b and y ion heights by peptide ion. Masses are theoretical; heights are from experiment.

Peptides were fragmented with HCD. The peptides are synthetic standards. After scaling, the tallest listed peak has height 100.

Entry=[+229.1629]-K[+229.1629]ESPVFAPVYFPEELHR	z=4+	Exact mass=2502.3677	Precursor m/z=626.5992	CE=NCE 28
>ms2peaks
m/z 1286.653 height 2 ion y(10)+
m/z 1217.729 height 3 ion b(7)+
m/z 1189.600 height 1 ion y(9)+
m/z 1090.532 height 10 ion y(8)+
m/z 927.468 height 17 ion y(7)+
m/z 862.495 height 10 ion b(11)++
m/z 788.961 height 59 ion b(10)++
m/z 780.400 height 85 ion y(6)+
m/z 707.429 height 100 ion b(9)++
m/z 683.347 height 7 ion y(5)+
m/z 657.895 height 7 ion b(8)++
m/z 643.830 height 5 ion y(10)++
m/z 609.368 height 94 ion b(7)++
m/z 573.850 height 23 ion b(6)++
m/z 554.305 height 6 ion y(4)+
m/z 545.769 height 4 ion y(8)++
m/z 500.316 height 11 ion b(5)++
m/z 464.238 height 16 ion y(7)++
m/z 425.262 height 3 ion y(3)+
m/z 390.704 height 47 ion y(6)++
m/z 312.178 height 3 ion y(2)+
m/z 175.119 height 3 ion y(1)+
END

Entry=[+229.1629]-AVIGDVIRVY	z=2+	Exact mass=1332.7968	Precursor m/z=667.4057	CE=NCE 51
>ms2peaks
m/z 934.536 height 2 ion y(8)+
m/z 897.561 height 2 ion b(7)+
m/z 821.452 height 1 ion y(7)+
m/z 784.477 height 9 ion b(6)+
m/z 685.408 height 100 ion b(5)+
m/z 649.403 height 16 ion y(5)+
m/z 570.381 height 11 ion b(4)+
m/z 550.335 height 4 ion y(4)+
m/z 513.360 height 15 ion b(3)+
m/z 437.251 height 5 ion y(3)+
m/z 400.276 height 48 ion b(2)+
m/z 301.207 height 54 ion b(1)+
m/z 281.150 height 3 ion y(2)+
m/z 182.081 height 4 ion y(1)+
END

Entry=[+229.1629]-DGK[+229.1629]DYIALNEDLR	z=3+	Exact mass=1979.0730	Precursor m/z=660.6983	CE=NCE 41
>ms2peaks
m/z 1221.611 height 3 ion y(10)+
m/z 1150.651 height 2 ion b(6)+
m/z 1106.584 height 14 ion y(9)+
m/z 1037.567 height 2 ion b(5)+
m/z 943.521 height 5 ion y(8)+
m/z 903.488 height 4 ion b(12)++
m/z 874.503 height 3 ion b(4)+
m/z 846.946 height 8 ion b(11)++
m/z 830.437 height 14 ion y(7)+
m/z 818.449 height 9 ion y(12)++
m/z 789.938 height 3 ion y(11)++
m/z 789.432 height 2 ion b(10)++
m/z 759.400 height 7 ion y(6)+
m/z 724.911 height 7 ion b(9)++
m/z 667.890 height 12 ion b(8)++
m/z 646.315 height 6 ion y(5)+
m/z 611.348 height 42 ion b(7)++
m/z 575.829 height 30 ion b(6)++
m/z 532.273 height 2 ion y(4)+
m/z 519.287 height 38 ion b(5)++
m/z 437.755 height 85 ion b(4)++
m/z 403.230 height 12 ion y(3)+
m/z 402.219 height 2 ion b(2)+
m/z 380.242 height 3 ion b(3)++
m/z 345.197 height 19 ion b(1)+
m/z 288.203 height 100 ion y(2)+
m/z 175.119 height 58 ion y(1)+
END

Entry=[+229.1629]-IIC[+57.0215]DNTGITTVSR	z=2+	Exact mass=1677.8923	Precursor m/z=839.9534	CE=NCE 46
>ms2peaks
m/z 1223.568 height 5 ion y(11)+
m/z 1003.508 height 24 ion b(7)+
m/z 948.511 height 27 ion y(9)+
m/z 845.439 height 21 ion b(5)+
m/z 834.468 height 4 ion y(8)+
m/z 733.420 height 9 ion y(7)+
m/z 731.396 height 53 ion b(4)+
m/z 616.369 height 19 ion b(3)+
m/z 563.315 height 8 ion y(5)+
m/z 462.267 height 14 ion y(4)+
m/z 456.338 height 51 ion b(2)+
m/z 361.219 height 10 ion y(3)+
m/z 343.254 height 100 ion b(1)+
m/z 262.151 height 19 ion y(2)+
m/z 175.119 height 65 ion y(1)+
END